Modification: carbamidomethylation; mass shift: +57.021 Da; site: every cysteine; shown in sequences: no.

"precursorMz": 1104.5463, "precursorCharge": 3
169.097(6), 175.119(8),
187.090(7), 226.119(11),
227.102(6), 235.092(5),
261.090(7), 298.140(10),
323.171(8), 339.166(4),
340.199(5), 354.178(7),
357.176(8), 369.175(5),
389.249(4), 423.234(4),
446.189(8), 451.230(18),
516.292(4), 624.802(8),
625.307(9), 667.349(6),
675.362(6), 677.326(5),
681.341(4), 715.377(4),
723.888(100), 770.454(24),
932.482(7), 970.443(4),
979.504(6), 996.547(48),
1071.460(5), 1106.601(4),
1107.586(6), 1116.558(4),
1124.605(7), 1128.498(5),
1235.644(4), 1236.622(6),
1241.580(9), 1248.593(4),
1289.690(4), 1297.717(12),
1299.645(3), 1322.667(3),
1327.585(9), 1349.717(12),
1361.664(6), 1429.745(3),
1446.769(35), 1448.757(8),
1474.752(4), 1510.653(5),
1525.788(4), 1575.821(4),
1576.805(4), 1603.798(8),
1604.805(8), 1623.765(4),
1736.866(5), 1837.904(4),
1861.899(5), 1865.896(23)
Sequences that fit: {"MMPAEAFGVHGIGPDILEPPQQPEPGQVTLR": "90%"}
Calculated monoisotopic mass: 3310.6479 Da
Error: -9.3 ppm
Backbone bonds with an ion: 11 of 30
Protein match: DNA polymerase III subunit epsilon (dnaQ, Q5LLN3)
Organism: Ruegeria pomeroyi
Neutral mass: 3310.617 Da
Stretches of unproven order: M1-G11, G13-I16, P20-Q21, P23-E24, P25-V28, T29-L30
Peak assignments: y1 = 175.119; y3 = 389.249; y7 = 770.454; y9 = 996.547; y10 = 1124.605; y12 = 1349.717; y12²⁺ = 675.362; y13 = 1446.769; y13²⁺ = 723.888; y14 = 1575.821; b11 = 1128.498; b12 = 1241.580; b16 = 1623.765; b18 = 1865.896; y10-H2O = 1106.601; y10-NH3 = 1107.586; y11-NH3 = 1235.644; y13-NH3 = 1429.745; y13-NH3²⁺ = 715.377; a2 = 235.092; a18 = 1837.904; int PA = 169.097; int PQ = 226.119; int EP = 227.102; int PAE = 298.140; int PPQ = 323.171; int PQQ = 354.178; int PAEA = 369.175; int PPQQ = 451.230; int PPQQPE = 677.326

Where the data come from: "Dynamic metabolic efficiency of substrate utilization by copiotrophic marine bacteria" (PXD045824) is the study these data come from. Species in the dataset: Alteromonas macleodii and Ruegeria pomeroyi DSS-3. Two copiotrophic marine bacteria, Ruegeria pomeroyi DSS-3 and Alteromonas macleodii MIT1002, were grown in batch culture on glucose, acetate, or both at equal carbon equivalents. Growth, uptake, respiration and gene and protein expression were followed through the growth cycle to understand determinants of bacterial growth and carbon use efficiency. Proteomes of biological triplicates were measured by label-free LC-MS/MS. Recorded for this sample: strain: DSS-3; material: cells; medium: glucose + acetate. Proteins were cut into peptides with trypsin. Instrument used: Orbitrap Fusion.